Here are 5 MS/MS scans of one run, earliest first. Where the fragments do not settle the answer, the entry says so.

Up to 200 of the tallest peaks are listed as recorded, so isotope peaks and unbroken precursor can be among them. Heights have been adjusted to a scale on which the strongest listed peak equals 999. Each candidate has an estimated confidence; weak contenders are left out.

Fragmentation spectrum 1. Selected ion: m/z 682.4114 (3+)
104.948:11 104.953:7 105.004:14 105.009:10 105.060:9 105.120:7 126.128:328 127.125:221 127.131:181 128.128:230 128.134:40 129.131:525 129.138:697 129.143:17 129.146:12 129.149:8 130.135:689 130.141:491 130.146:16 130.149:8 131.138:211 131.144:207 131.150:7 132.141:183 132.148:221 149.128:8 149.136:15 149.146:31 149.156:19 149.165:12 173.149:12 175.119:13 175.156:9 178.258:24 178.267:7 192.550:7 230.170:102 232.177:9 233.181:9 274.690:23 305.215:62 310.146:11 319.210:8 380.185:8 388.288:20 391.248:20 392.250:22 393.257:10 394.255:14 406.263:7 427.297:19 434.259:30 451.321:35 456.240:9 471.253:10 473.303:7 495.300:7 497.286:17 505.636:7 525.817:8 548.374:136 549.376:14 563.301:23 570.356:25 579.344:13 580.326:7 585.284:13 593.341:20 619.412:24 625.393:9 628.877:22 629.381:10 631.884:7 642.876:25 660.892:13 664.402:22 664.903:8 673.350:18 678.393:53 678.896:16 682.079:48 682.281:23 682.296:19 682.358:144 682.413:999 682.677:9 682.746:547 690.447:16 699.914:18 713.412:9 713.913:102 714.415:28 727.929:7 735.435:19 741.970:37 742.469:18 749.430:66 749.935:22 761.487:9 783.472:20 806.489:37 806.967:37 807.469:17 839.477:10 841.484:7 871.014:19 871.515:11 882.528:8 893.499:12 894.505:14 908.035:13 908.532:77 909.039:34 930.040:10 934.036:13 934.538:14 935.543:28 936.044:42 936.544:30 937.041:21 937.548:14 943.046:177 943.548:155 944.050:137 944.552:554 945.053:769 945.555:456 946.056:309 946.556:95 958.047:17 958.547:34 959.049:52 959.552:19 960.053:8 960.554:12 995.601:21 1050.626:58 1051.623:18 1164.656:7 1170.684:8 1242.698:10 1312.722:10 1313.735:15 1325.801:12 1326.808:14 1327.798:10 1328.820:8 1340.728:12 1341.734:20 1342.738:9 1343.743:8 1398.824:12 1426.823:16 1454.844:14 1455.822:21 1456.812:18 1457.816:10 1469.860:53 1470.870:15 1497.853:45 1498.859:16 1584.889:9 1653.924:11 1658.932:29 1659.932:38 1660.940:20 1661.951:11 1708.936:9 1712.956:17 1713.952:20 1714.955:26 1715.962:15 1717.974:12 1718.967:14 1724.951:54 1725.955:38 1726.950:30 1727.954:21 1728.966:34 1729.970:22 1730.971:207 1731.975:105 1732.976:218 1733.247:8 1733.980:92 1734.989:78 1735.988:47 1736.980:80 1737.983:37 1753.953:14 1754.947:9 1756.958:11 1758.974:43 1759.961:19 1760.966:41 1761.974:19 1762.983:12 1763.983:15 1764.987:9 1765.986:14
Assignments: -
Matches: unknown

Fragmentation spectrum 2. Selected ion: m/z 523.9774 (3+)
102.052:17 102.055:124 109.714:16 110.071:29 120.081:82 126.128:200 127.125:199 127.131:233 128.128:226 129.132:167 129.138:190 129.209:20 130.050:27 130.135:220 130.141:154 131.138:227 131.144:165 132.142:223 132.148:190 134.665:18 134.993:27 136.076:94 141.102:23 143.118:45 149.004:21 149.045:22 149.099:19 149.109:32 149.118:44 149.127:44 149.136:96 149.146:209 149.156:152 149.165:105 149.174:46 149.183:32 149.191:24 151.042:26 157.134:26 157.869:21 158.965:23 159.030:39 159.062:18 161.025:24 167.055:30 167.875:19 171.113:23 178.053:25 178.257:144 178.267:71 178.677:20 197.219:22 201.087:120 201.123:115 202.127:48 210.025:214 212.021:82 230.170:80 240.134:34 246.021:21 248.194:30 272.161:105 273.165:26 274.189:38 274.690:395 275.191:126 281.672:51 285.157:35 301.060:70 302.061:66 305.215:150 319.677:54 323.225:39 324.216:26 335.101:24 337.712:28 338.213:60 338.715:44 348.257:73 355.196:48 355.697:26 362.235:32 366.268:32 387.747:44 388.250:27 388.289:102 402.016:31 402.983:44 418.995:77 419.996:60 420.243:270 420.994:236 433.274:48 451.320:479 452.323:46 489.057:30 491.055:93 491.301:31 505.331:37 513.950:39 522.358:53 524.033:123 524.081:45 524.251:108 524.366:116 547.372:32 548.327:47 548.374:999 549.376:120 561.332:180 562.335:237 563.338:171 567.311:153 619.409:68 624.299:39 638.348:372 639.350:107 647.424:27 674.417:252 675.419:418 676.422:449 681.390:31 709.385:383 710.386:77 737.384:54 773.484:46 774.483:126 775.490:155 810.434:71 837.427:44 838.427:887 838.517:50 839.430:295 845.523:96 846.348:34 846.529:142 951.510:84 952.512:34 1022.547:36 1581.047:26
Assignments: immonium E 102.055, immonium F 120.081, reporter 126.128, reporter 127.125, reporter 127.131, reporter 128.128, reporter 129.132, reporter 129.138, reporter 130.135, reporter 130.141, reporter 131.138, reporter 131.144, reporter 132.142, reporter 132.148, y2^2 274.690, y2^2 isotope 275.191, intact tag 305.215, b1 420.243, y1 451.320, y1 isotope 452.323, y2 548.374, y2 isotope 549.376, b2 567.311, y3 619.409, b3 638.348, b3 isotope 639.350, a4 681.390, b4 709.385, b4 isotope 710.386, a5 810.434, b5 838.427, b5 isotope 839.430, b6 951.510, b6 isotope 952.512, b7 1022.547
Matches:
1) (+304.21)-N(+0.98)FAAELAPK(+304.21), confident
Calculated mass: 1568.9059 Da
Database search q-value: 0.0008
Protein match: Dehydrogenase/reductase SDR family member 4 (Dhrs4, Q99LB2)

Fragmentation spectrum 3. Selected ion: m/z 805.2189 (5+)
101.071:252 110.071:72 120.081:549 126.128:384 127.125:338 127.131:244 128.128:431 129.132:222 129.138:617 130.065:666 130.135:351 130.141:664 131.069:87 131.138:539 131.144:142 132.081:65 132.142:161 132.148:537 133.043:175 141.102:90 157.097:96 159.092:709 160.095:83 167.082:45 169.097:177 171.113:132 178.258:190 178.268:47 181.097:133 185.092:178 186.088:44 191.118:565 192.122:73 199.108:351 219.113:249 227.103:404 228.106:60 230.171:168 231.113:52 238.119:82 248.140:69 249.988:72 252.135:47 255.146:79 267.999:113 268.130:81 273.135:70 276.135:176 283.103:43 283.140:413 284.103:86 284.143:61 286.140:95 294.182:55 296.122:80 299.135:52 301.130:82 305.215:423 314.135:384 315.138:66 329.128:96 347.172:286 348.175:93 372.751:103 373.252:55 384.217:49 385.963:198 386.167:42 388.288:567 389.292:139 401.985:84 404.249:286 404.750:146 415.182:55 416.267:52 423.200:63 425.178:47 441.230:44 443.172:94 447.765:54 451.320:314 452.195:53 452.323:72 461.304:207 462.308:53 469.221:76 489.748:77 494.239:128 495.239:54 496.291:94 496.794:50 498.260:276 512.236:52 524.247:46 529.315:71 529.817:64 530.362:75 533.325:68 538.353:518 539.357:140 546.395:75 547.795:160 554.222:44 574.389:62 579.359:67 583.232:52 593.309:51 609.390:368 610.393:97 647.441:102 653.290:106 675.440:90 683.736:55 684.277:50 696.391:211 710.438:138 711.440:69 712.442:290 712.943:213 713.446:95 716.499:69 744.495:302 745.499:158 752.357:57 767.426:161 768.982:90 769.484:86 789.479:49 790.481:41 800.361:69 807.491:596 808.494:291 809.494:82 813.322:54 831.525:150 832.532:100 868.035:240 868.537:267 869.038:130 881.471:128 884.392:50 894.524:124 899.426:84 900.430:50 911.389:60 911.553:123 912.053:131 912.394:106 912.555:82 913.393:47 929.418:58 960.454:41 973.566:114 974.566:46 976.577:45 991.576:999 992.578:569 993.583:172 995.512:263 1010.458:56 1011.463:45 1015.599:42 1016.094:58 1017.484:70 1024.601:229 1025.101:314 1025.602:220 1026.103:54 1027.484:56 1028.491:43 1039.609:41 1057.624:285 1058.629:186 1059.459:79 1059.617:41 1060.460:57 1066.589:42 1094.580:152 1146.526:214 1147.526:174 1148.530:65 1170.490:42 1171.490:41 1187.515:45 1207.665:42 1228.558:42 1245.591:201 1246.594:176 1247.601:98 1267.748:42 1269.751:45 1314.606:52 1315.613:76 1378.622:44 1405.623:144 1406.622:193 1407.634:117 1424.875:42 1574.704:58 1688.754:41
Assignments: immonium Q 101.071, immonium H 110.071, immonium F 120.081, reporter 126.128, reporter 127.125, reporter 127.131, reporter 128.128, reporter 129.132, reporter 129.138, reporter 130.135, reporter 130.141, reporter 131.138, reporter 131.144, reporter 132.142, reporter 132.148, immonium C(cam) 133.043, int(PA-CO) 141.102, int(SP-CO) 157.097, immonium W 159.092, immonium W isotope 160.095, int(SP-H2O) 167.082, int(PA) 169.097, int(TP-CO) 171.113, int(TP-H2O) 181.097, int(SP) 185.092, int(AN) 186.088, a2 191.118, a2 isotope 192.122, int(TP) 199.108, b2 219.113, int(PE) 227.103, int(PE) isotope 228.106, int(FQ-CO) 248.140, int(GEV-H2O) 268.130, int(NW-CO) 273.135, int(FQ) 276.135, int(PAN) 283.140, int(PAN) isotope 284.143, int(GEV) 286.140, int(PES-H2O) 296.122, int(NW) 301.130, intact tag 305.215, int(PES) 314.135, int(PES) isotope 315.138, int(C(+57.02)PA) 329.128, b3 347.172, b3 isotope 348.175, y5^2 404.249, y5^2 isotope 404.750, int(TPES) 415.182, int(FQF) 423.200, int(ETHG) 425.178, int(C(+57.02)PAN) 443.172, y6^2 447.765, y1 451.320, y1 isotope 452.323, int(PANW) 469.221, b4 494.239, b4 isotope 495.239, y7^2 496.291, y7^2 isotope 496.794, int(PESPT) 512.236, int(K(+304.21)P) 530.362, y2 538.353, y2 isotope 539.357, int(IK(+304.21)) 546.395, b5 593.309, y3 609.390, y3 isotope 610.393, int(TIK(+304.21)) 647.441, y4 710.438, y4 isotope 711.440, y8^2 712.442, y8^2 isotope 712.943, y8^2 2nd isotope 713.446, int(PTIK(+304.21)) 744.495, int(PTIK(+304.21)) isotope 745.499, y9^2 768.982, y9^2 isotope 769.484, y5-H2O 789.479, y5-H2O isotope 790.481, y5 807.491, y5 isotope 808.494, y5 2nd isotope 809.494, y11^2 868.035, y11^2 isotope 868.537, y11^2 2nd isotope 869.038, y6 894.524, y12^2 911.553, y12^2 isotope 912.053, y12^2 2nd isotope 912.555, b8 960.454, y7-H2O 973.566, y7-H2O isotope 974.566, y7 991.576, y7 isotope 992.578, y7 2nd isotope 993.583, y14-H2O^2 1015.599, y14-NH3^2 1016.094, b9 1017.484, y14^2 1024.601, y14^2 isotope 1025.101, y14^2 2nd isotope 1025.602, y14^2 3rd isotope 1026.103, b10 1146.526, b10 isotope 1147.526, b10 2nd isotope 1148.530, b11-NH3 1228.558, b11 1245.591, b11 isotope 1246.594, b11 2nd isotope 1247.601, b12 1405.623, b12 isotope 1406.622, b12 2nd isotope 1407.634
Matches:
1) AFQFVETHGEVC(+57.02)PANWTPESPTIK(+304.21)PSPTASK(+304.21), confident
Calculated mass: 4021.0541 Da
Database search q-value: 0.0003

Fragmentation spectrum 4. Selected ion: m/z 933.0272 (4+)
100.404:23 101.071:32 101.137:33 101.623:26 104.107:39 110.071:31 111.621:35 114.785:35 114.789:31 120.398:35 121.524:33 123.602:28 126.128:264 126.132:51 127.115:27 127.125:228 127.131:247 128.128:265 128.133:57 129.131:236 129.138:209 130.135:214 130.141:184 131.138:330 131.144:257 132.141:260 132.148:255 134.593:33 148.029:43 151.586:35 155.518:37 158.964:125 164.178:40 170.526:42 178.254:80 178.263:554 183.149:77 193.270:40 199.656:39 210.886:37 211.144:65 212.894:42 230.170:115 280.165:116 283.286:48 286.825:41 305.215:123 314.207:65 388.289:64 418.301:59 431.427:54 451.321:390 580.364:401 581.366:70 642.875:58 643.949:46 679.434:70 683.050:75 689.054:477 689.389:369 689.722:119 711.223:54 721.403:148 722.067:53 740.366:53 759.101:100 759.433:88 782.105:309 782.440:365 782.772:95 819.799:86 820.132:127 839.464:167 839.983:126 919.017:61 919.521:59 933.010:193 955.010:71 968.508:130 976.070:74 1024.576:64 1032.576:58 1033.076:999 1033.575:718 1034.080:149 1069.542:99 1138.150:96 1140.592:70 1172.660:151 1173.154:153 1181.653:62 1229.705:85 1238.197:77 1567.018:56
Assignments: reporter 126.128, reporter 126.132, reporter 127.125, reporter 127.131, reporter 128.128, reporter 128.133, reporter 129.131, reporter 129.138, reporter 130.135, reporter 130.141, reporter 131.138, reporter 131.144, reporter 132.141, reporter 132.148, int(PL-CO) 183.149, int(PL) 211.144, intact tag 305.215, int(LSL) 314.207, y1 451.321, y2 580.364, y2 isotope 581.366, y3 679.434, b13^3 689.054, b13^3 isotope 689.389, b13^3 2nd isotope 689.722, b14^3 721.403, b15^3 759.101, b15^3 isotope 759.433, y4 839.464, b9^2 839.983, b11^2 919.017, b11^2 isotope 919.521, y5 968.508, b13-NH3^2 1024.576, b13^2 1033.076, b13^2 isotope 1033.575, b13^2 2nd isotope 1034.080, y6 1069.542, b15^2 1138.150, y7 1140.592, b16-H2O^2 1172.660, b16-H2O^2 isotope 1173.154, b16^2 1181.653, b17-NH3^2 1229.705, b17^2 1238.197
Matches:
1) (+304.21)-K(+304.21)AIEREDVETGLDPLSLLATEC(+57.02)VEK(+304.21) selected as M+1, confident
Calculated mass: 3727.0535 Da
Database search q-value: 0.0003
Protein match: DENN domain-containing protein 4C (Dennd4c, A6H8H2)

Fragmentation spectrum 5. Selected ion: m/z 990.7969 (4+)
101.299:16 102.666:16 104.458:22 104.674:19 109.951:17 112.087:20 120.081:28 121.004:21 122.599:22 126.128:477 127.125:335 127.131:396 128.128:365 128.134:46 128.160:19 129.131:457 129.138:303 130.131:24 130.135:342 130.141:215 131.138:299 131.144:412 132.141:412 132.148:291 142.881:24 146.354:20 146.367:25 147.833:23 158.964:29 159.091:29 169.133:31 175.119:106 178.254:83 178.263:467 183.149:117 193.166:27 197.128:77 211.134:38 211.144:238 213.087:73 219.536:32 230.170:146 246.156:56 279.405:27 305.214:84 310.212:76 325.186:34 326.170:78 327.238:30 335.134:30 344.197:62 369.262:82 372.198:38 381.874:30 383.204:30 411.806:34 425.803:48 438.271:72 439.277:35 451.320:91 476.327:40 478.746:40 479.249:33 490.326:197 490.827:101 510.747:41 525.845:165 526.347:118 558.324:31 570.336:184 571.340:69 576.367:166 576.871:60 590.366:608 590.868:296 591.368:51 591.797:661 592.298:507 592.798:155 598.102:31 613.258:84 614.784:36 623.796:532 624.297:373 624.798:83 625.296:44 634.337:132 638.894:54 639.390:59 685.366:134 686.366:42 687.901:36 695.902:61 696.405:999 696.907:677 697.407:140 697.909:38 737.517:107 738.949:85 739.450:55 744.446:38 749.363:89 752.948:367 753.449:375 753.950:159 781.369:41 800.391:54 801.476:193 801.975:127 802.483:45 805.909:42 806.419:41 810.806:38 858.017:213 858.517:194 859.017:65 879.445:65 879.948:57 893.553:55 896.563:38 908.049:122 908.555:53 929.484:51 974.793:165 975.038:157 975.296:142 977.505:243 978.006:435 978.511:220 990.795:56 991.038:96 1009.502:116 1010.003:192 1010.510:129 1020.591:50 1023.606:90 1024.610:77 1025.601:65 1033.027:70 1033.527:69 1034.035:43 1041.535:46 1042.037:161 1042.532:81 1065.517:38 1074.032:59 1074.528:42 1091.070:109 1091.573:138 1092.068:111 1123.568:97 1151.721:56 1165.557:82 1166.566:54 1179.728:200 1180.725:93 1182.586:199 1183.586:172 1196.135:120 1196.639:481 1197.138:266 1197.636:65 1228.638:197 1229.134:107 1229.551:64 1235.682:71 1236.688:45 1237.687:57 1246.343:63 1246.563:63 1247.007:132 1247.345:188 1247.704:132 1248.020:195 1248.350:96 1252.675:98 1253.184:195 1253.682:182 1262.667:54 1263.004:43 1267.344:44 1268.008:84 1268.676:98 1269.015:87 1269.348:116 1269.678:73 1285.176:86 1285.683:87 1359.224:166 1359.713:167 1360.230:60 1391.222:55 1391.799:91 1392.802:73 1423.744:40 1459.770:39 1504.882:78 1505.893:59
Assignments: immonium R-NH3 112.087, immonium F 120.081, reporter 126.128, reporter 127.125, reporter 127.131, reporter 128.128, reporter 128.134, reporter 129.131, reporter 129.138, reporter 130.131, reporter 130.135, reporter 130.141, reporter 131.138, reporter 131.144, reporter 132.141, reporter 132.148, y1 175.119, y2 246.156, intact tag 305.214, int(PLV) 310.212, int(PDL) 326.170, int(PVF) 344.197, b1^2 369.262, int(PER) 383.204, b2^2 425.803, b3^2 490.326, b3^2 isotope 490.827, y9^2 510.747, b4^2 525.845, b4^2 isotope 526.347, y6-CH4SO 570.336, y6-CH4SO isotope 571.340, b5^2 590.366, b5^2 isotope 590.868, b5^2 2nd isotope 591.368, y11-CH4SO^2 591.797, y11-CH4SO^2 isotope 592.298, y11-CH4SO^2 2nd isotope 592.798, int(PERDD) 613.258, y11-H2O^2 614.784, y11^2 623.796, y11^2 isotope 624.297, y11^2 2nd isotope 624.798, y11^2 3rd isotope 625.296, y6 634.337, b6^2 638.894, b6^2 isotope 639.390, y7-CH4SO 685.366, y7-CH4SO isotope 686.366, b7-NH3^2 687.901, b7^2 696.405, b7^2 isotope 696.907, b7^2 2nd isotope 697.407, b7^2 3rd isotope 697.909, b1 737.517, b8-NH3^2 744.446, y7 749.363, b8^2 752.948, b8^2 isotope 753.449, b8^2 2nd isotope 753.950, y14^2 781.369, y8-CH4SO 800.391, b9^2 801.476, b9^2 isotope 801.975, b9^2 2nd isotope 802.483, b10^2 858.017, b10^2 isotope 858.517, b10^2 2nd isotope 859.017, precursor-CH4SO^4 974.793, precursor-CH4SO^4 isotope 975.038, precursor-CH4SO^4 2nd isotope 975.296, y18-CH4SO^2 977.505, y18-CH4SO^2 isotope 978.006, y18-CH4SO^2 2nd isotope 978.511, precursor^4 990.795, precursor^4 isotope 991.038, y18^2 1009.502, y18^2 isotope 1010.003, y18^2 2nd isotope 1010.510, b13^2 1020.591, y19-NH3^2 1065.517, y19^2 1074.032, y19^2 isotope 1074.528, y20^2 1123.568, b5 1179.728, b5 isotope 1180.725, y11-CH4SO 1182.586, y11-CH4SO isotope 1183.586, y22^2 1228.638, y22^2 isotope 1229.134, y11-NH3 1229.551, b29^3 1262.667, b29^3 isotope 1263.004, y23^2 1285.176, y23^2 isotope 1285.683, y25^2 1391.222, b7 1391.799, b7 isotope 1392.802, b8 1504.882, b8 isotope 1505.893
Matches:
1) (+304.21)-K(+304.21)LEAEPDLPLVQ(+0.98)PVFITVDPERDDVAAM(+15.99)AR, leaning
2) (+304.21)-K(+304.21)LEAEPDLPLVQPVFITVDPERDDVAAM(+15.99)AR selected as M+1, doubtful
Protein match: Protein SCO2 homolog, mitochondrial (Sco2, Q8VCL2)

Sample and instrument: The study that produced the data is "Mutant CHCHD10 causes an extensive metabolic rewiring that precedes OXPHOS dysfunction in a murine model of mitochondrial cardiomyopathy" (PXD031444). Organism of origin: Mus musculus. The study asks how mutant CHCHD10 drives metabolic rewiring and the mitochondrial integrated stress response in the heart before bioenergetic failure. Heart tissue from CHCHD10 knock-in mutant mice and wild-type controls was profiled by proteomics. The sample: material: heart. Proteins were cut into peptides with trypsin. Instrument and fragmentation method: Orbitrap Fusion Lumos, HCD.